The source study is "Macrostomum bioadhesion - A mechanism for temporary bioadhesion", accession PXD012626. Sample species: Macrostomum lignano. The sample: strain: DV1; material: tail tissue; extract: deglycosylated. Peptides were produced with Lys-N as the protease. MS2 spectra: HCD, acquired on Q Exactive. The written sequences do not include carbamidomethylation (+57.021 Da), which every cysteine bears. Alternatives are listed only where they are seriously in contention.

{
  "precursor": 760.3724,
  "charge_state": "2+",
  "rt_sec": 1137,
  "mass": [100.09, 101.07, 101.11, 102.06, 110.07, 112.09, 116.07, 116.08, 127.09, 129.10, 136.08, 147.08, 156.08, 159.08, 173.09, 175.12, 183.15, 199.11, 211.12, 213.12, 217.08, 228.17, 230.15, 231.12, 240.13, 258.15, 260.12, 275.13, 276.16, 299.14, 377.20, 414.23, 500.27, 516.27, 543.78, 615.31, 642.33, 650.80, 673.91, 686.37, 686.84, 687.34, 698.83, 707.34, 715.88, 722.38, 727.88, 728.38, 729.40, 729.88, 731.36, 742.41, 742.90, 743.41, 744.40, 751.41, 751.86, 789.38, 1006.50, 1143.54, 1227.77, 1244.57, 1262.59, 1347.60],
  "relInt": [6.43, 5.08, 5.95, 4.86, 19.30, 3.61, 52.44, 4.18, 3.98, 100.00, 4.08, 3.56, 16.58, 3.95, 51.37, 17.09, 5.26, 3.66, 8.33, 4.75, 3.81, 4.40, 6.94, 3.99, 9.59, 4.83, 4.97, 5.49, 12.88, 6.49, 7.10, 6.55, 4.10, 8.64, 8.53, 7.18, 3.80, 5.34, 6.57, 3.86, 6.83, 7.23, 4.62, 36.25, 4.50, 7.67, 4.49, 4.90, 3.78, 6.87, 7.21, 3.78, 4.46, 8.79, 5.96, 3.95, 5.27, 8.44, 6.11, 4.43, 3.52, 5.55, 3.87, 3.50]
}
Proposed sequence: KEESEKPEWTKE 90%
Chemical formula: C66H102N16O25 | Calculated monoisotopic mass: 1518.7202 Da | Precursor mass error: +6.6 ppm | Share of listed intensity explained: 17% | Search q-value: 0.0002 | Neutral mass: 1518.730 Da | Residues whose order the peaks leave open: K1-E2, E3-K6, P7-W9
Matched peaks: [(276.16, "y2"), (377.20, "y3"), (789.38, "y6"), (1262.59, "y10"), (258.15, "b2"), (731.36, "b6"), (1143.54, "b9"), (1244.57, "b10"), (686.84, "b11++"), (240.13, "b2-H2O"), (101.11, "a1"), (230.15, "a2"), (751.86, "precursor-NH3++"), (102.06, "immonium E"), (687.34, "b11++ isotope")]